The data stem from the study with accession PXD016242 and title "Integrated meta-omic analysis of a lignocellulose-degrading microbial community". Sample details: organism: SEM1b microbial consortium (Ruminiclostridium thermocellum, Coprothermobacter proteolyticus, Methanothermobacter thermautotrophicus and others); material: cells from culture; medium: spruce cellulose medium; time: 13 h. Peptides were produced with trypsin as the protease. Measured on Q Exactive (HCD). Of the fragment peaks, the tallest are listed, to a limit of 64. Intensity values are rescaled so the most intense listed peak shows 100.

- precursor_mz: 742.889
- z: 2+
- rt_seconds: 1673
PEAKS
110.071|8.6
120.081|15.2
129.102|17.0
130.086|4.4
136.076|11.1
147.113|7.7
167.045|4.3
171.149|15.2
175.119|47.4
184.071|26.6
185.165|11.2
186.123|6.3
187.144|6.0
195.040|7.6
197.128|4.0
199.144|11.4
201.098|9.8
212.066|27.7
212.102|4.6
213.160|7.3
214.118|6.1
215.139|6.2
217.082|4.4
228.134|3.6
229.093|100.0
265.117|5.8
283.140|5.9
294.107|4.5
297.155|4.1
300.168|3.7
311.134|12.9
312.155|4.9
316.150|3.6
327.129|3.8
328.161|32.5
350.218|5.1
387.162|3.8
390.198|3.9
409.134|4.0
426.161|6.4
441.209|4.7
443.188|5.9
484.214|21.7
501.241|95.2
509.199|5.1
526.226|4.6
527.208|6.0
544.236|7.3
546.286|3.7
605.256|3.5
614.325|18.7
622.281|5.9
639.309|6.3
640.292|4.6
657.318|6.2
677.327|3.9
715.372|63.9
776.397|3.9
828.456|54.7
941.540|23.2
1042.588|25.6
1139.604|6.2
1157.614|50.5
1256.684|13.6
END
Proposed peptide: NNVDTLITIPNDR
Estimated confidence: near certain
Modified residues: none; Elemental formula: C62H105N19O23; Theoretical neutral mass: 1483.7631 Da; Cleavages seen: 9 of 12; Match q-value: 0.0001; From protein: Cell division protein FtsZ (ftsZ, F4LT24); Residues: 156-168; Taxon: Tepidanaerobacter acetatoxydans; Neutral mass: 1483.763 Da; Order not fixed by the main ion series: P10-D12
Annotated peaks: 175.12 y(1), 186.12 int NV-CO, 187.14 int TL-CO, 197.13 int TL-H2O, 201.10 a(2), 212.07 b(2)-NH3, 212.10 int PN, 214.12 int NV, 215.14 int TL, 217.08 int DT, 229.09 b(2), 300.17 a(3), 311.13 b(3)-NH3, 316.15 int VDT, 327.13 int PND, 328.16 b(3), 387.16 y(3)-NH3, 426.16 b(4)-NH3, 443.19 b(4), 484.21 y(4)-NH3, 501.24 y(4), 526.23 b(5)-H2O, 527.21 b(5)-NH3, 544.24 b(5), 614.33 y(5), 639.31 b(6)-H2O, 640.29 b(6)-NH3, 657.32 b(6), 715.37 y(6), 828.46 y(7), 941.54 y(8), 1042.59 y(9), 1139.60 y(10)-H2O, 1157.61 y(10), 1256.68 y(11)